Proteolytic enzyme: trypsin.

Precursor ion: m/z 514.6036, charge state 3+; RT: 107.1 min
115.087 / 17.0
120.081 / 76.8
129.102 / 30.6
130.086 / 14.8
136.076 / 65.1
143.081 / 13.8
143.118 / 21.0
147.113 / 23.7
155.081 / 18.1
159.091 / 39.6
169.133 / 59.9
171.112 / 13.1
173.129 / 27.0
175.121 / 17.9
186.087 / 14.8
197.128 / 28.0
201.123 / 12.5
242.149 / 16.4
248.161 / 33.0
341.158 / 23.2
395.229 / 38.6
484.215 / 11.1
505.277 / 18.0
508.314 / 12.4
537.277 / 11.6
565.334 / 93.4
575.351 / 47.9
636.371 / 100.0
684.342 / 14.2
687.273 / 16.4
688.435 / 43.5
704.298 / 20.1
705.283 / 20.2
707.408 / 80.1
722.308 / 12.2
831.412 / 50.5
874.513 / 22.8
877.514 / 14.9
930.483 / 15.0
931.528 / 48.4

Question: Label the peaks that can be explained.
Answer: 147.113 is y(1); 248.161 is y(2); 395.229 is y(3); 508.314 is y(4); 565.334 is y(5); 636.371 is y(6); 707.408 is y(7); 877.514 is y(9); 186.087 is b(2); 722.308 is b(7); 129.102 is y(1)-H2O; 130.086 is y(1)-NH3; 484.215 is b(5)-H2O; 704.298 is b(7)-H2O; 705.283 is b(7)-NH3; 115.087 is int(AA-CO); 143.081 is int(AA); 143.118 is int(GL-CO); 171.112 is int(GL); 242.149 is int(GLA); 120.081 is imm(F); 136.076 is imm(Y)

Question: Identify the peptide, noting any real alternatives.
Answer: ANNTTYGLAAGLFTK (confident, 99%)

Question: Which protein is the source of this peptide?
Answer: Aldehyde dehydrogenase 1A1 (Aldh1a1, P24549), residues 421 to 435.

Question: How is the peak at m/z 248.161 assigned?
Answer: Ion: y(2). m/z: 248.161. Corresponds to the last 2 residues (TK), charge 1+.